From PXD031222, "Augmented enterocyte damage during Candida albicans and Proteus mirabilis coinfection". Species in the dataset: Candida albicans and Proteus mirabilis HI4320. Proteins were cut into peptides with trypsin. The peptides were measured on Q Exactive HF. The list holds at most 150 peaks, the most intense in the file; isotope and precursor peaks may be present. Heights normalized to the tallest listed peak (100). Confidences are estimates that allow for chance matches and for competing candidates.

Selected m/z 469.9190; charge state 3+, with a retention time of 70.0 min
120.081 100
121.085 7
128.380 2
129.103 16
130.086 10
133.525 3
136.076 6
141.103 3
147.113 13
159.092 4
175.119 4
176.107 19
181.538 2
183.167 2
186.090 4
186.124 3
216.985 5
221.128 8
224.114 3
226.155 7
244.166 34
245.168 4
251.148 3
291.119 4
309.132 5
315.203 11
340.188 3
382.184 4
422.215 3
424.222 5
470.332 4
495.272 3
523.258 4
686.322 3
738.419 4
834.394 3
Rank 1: FTGNHLYFIAPK
Confidence: probable, 90%
Not ruled out: none
Monoisotopic mass: 1406.7347 Da
Precursor error: +0.4 ppm
Matched intensity: 74%
Cleavages seen: 4 of 11
Protein's organism: Proteus mirabilis
Neutral mass: 1406.735 Da
Ions assigned: 147.113: y1, 244.166: y2, 315.203: y3, 738.419: y6, 129.103: y1-H2O, 130.086: y1-NH3, 226.155: y2-H2O, 221.128: a2, 251.148: HL internal, 309.132: GNH internal, 422.215: GNHL internal, 424.222: LYF internal, 120.081: immonium F, 136.076: immonium Y, 121.085: immonium F M+1, 245.168: y2 M+1